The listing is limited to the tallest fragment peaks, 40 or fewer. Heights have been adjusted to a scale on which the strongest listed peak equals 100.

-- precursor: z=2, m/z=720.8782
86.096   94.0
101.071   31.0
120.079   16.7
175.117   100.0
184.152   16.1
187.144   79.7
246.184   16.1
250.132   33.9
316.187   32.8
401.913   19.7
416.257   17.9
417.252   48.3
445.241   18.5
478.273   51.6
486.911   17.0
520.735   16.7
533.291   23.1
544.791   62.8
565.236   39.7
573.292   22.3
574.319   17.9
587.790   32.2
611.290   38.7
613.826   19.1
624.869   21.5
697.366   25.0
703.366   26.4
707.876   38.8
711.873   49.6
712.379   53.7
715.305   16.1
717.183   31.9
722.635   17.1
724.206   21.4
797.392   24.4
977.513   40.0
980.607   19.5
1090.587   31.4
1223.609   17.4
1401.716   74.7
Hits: no confident match
Neutral mass: 1439.742 Da

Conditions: Digestion of the proteins employed trypsin. The fragmentation method was CID.